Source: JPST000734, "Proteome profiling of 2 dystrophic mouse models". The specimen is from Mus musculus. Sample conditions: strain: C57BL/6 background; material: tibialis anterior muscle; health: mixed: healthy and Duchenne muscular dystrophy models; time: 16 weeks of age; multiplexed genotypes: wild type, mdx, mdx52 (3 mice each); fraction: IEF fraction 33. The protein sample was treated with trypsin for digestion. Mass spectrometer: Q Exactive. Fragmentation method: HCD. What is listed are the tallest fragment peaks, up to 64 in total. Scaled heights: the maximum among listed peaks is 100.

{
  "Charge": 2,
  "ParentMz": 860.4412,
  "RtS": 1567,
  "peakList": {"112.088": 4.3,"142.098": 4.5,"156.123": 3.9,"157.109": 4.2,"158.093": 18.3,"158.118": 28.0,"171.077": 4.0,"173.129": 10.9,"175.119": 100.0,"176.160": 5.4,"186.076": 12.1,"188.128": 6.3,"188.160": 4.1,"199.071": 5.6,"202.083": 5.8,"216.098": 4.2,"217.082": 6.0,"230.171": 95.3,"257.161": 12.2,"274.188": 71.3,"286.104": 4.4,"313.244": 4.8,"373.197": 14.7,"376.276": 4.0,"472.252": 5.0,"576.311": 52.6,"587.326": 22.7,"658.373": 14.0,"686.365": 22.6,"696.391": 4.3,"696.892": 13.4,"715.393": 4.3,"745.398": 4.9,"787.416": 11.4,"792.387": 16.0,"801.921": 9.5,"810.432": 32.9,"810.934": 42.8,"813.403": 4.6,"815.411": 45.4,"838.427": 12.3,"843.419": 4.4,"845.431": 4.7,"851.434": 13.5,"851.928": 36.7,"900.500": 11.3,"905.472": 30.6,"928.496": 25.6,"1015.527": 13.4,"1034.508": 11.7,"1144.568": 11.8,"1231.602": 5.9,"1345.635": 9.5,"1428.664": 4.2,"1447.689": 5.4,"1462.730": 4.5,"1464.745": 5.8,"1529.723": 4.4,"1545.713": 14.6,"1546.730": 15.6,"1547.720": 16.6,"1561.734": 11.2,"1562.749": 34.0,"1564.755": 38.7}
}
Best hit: [TMT6plex]-NNK[Succinyl]ELSESNTVR
Confidence: 90%
Formula: C67[13C]4H119N20[15N]O28; Precursor error: +2.4 ppm; Explained intensity: 61%; Bonds covered: 9 of 11; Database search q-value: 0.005; Source protein: Titin (Ttn, A2ASS6); Taxon: Mus musculus; Observed mass: 1718.868 Da
What each peak is: 112.09 (imm(R-NH3)), 157.11 (y1-H2O), 158.09 (y1-NH3), 175.12 (y1), 199.07 (internal SE-H2O), 202.08 (internal SN), 216.10 (internal NT), 217.08 (internal SE), 230.17 (whole tag), 257.16 (y2-NH3), 274.19 (y2), 472.25 (y4-NH3), 576.31 (y5), 658.37 (a3), 686.37 (b3), 787.42 (a4), 792.39 (y7), 815.41 (b4), 851.43 (p-H2O++), 851.93 (p-NH3++), 900.50 (a5), 905.47 (y8), 928.50 (b5), 1015.53 (b6), 1034.51 (y9), 1144.57 (b7), 1231.60 (b8), 1345.64 (b9)